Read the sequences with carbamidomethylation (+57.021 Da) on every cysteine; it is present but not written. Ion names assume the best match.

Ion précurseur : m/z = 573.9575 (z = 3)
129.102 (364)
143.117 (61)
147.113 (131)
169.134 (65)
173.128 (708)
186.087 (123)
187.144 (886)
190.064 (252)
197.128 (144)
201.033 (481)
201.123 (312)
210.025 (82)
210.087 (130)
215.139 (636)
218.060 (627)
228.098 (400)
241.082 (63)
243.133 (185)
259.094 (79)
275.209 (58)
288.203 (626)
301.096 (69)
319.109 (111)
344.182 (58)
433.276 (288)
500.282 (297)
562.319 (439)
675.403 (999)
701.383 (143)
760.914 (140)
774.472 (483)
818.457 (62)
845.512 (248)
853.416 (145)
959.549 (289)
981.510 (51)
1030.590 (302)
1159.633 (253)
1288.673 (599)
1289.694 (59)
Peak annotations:
m/z 147.113: y1 +K
m/z 275.209: y2 +K
m/z 433.276: y4 +GT
m/z 562.319: y5 +E
m/z 675.403: y6 +L
m/z 774.472: y7 +V
m/z 845.512: y8 +A
m/z 959.549: y9 +N
m/z 1030.590: y10 +A
m/z 1159.633: y11 +E
m/z 1288.673: y12 +E
m/z 701.383: y13++ +L
m/z 218.060: b2 +GC
m/z 319.109: b3 +T
m/z 129.102: y1-H2O
m/z 301.096: b3-H2O
m/z 190.064: a2
m/z 186.087: int. AN
m/z 187.144: int. TL-CO
m/z 197.128: int. TL-H2O
m/z 215.139: int. TL
m/z 241.082: int. EE-H2O
m/z 243.133: int. LE
m/z 259.094: int. EE
m/z 344.182: int. TLE
Peptide candidates:
1. GCTLEEANAVLEGTKK 99%
Theoretical neutral mass: 1718.8509 Da; Precursor error: -0.1 ppm; Share of listed intensity explained: 68%; Cleavages seen: 13 of 15; Taxon: Nitrososphaera viennensis; Order not shown by the fragments: G1-C2, G13-T14

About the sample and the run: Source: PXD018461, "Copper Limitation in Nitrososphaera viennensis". The sample analysed here came from Nitrososphaera viennensis EN76. Conditions of this sample: strain: EN76; material: cells; treatment: copper limitation (TETA chelator); time: 13 days; extract: TRIzol protein extract. Proteins were digested with trypsin. The mass spectrometer used for acquisition was Q Exactive Plus. Charge deconvolution was applied to those fragments whose charge was readable.